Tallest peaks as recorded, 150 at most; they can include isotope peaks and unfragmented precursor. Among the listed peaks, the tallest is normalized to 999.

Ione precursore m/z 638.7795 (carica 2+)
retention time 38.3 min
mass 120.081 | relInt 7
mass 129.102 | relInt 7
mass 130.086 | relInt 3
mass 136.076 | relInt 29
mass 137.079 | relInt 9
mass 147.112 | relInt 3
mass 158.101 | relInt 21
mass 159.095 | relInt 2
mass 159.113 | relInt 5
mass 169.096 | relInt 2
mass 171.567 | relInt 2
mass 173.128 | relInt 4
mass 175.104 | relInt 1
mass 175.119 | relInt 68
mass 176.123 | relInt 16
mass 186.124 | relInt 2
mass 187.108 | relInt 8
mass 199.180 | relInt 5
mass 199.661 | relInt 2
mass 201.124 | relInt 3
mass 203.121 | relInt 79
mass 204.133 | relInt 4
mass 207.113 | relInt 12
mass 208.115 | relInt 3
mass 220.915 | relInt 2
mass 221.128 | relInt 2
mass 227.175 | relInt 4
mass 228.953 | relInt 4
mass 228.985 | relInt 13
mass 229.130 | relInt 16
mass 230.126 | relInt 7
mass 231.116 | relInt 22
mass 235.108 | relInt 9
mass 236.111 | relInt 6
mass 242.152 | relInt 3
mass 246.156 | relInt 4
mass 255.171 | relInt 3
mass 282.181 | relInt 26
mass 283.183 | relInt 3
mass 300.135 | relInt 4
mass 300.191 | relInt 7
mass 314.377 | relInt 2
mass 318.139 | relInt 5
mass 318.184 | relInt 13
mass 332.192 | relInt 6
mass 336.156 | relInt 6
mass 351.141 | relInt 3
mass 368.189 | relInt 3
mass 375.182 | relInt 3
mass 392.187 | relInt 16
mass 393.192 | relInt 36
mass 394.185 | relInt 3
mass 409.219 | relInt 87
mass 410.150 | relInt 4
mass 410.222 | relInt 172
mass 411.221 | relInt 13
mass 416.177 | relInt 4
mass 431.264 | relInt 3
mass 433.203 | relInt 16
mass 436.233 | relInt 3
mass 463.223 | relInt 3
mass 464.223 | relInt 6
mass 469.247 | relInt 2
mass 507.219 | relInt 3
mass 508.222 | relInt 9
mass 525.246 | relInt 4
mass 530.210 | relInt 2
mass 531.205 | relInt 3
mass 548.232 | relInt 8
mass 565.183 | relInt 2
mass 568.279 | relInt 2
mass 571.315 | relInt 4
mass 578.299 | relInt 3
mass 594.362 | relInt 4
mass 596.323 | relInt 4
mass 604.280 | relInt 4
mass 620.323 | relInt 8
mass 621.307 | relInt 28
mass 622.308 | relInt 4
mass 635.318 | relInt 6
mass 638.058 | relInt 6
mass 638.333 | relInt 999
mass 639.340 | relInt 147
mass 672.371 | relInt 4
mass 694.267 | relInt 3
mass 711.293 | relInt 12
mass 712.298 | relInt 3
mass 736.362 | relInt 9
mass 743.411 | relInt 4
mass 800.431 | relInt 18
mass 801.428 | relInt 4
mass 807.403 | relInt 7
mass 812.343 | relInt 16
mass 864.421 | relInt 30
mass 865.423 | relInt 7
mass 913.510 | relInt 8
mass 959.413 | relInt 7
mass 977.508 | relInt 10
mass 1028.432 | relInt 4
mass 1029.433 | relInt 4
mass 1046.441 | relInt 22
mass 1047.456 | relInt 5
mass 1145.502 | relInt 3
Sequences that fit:
- MVSFTYDDNGK (confidence 0.99)
Mods: none
Formula: C55H81N13O20S
Backbone bonds with an ion: 9 of 10
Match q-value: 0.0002
Precursor neutral mass: 1275.544 Da
What each peak is:
immonium F 120.081
y1-H2O 129.102
y1-NH3 130.086
immonium Y 136.076
y1 147.112
y2-H2O 186.124
y2-NH3 187.108
a2 203.121
y2 204.133
b2 231.116
b3-H2O 300.135
internal-SFT 336.156
y4-NH3 416.177
y4 433.203
y5-NH3 531.205
y5 548.232
y6-NH3 694.267
y6 711.293
y6 iso1 712.298
y7 812.343
y8 959.413
y9-H2O 1028.432
y9-H2O iso1 1029.433
y9 1046.441
y10 1145.502

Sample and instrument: The sample: organism: Metallosphaera javensis; material: whole cells; treatment: none (host monoculture). The proteins had been digested by trypsin. Mass spectrometer: Orbitrap Exploris 480. Fragmentation method: HCD.